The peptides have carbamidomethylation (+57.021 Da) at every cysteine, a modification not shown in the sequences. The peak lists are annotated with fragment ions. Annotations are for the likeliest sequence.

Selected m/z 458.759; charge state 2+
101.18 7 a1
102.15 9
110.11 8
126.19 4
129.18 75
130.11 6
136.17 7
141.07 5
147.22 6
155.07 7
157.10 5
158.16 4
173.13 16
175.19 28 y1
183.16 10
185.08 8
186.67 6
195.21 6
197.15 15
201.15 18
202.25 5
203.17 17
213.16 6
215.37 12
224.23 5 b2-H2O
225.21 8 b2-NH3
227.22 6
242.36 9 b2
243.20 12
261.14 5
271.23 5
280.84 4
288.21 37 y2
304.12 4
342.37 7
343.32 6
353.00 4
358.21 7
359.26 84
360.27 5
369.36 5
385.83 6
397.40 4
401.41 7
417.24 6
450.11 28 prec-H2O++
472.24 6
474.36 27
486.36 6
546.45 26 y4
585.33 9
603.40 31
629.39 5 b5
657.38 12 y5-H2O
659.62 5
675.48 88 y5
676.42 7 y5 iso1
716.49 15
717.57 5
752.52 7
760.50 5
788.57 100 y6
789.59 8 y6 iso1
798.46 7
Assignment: KLEEELR
Posterior probability: 0.99
Modified residues: none
Molecular formula: C39H69N11O14
Monoisotopic mass: 915.5025 Da
Matched intensity: 40%
Bonds covered: 5 of 6
Source protein: Chaperone protein DnaK (dnaK, Q9RY23)
Organism: Deinococcus radiodurans
Measured neutral mass: 915.503 Da

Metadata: Enzyme used for proteolysis: trypsin. Acquired with HCD fragmentation. The fragment scans are low resolution (about ±0.5 m/z).